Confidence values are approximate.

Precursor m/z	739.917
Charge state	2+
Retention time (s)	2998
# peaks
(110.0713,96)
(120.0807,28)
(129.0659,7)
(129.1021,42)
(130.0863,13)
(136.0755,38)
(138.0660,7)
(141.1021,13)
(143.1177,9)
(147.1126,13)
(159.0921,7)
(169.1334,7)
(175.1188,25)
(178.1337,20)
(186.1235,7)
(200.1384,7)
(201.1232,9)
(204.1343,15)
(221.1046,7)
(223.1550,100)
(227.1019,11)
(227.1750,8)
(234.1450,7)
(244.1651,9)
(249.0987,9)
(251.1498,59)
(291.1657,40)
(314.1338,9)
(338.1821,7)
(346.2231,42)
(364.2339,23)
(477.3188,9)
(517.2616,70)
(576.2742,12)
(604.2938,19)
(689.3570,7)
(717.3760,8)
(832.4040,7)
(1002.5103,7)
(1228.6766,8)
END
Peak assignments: 147.1126 -> y1 +K, 234.1450 -> y2 +S, 517.2616 -> y4 +PE[Carbamidomethyl], 604.2938 -> y5 +S, 717.3760 -> y6 +L, 832.4040 -> y7 +D, 1002.5103 -> y9 +AV, 1228.6766 -> y11 +LI, 251.1498 -> b2 +HI, 364.2339 -> b3 +L, 477.3188 -> b4 +I, 129.1021 -> y1-H2O, 130.0863 -> y1-NH3, 346.2231 -> b3-H2O, 223.1550 -> a2, 201.1232 -> int. LS, 227.1750 -> int. IL, 110.0713 -> Imm-H
Rank 1: HILIAVDLSPE[Carbamidomethyl]SK
Match confidence: 0.70
Runners-up: other - 0.30

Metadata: Taxonomy: Escherichia coli. Proteins were proteolysed with trypsin. Precursors were fragmented using HCD; instrument: Q Exactive.